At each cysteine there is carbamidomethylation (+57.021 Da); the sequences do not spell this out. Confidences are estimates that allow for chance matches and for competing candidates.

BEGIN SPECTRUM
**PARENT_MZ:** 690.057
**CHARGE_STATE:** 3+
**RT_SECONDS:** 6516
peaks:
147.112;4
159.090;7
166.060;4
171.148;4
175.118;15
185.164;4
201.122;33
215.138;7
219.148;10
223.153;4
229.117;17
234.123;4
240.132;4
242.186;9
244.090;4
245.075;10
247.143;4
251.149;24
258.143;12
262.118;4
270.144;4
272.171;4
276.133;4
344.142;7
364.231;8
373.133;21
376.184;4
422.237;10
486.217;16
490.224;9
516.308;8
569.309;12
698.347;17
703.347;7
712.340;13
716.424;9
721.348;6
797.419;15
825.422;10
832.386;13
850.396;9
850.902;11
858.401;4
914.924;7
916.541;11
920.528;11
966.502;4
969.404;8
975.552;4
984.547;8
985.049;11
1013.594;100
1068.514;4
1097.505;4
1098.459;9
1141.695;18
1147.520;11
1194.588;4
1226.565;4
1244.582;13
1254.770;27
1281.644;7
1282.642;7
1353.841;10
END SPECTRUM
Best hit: VEDEQ[Deamidated]LVLKPSLSIELVR (confidence 0.70) or VEDEQLVLKPSLSIELVR via the M+1 peak (confidence 0.25)
The 1 Da shift has two readings: isotope or deamidation.
Marked peaks, taking the likeliest candidate: y1 (175.118), y4 (516.308), y6 (716.424), y8 (916.541), y9 (1013.594), y10 (1141.695), y11 (1254.770), y12 (1353.841), y16²⁺ (920.528), y17²⁺ (985.049), b2 (229.117), b3 (344.142), a2 (201.122), int(LK) (242.186), int(ED) (245.075)

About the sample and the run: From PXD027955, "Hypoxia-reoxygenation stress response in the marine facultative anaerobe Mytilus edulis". The material is from Mytilus edulis. Sample details: material: digestive gland mitochondria; extract: phosphoprotein enrichment; treatment: normoxic control. Proteolysis was carried out with trypsin. The spectra were recorded on Q Exactive.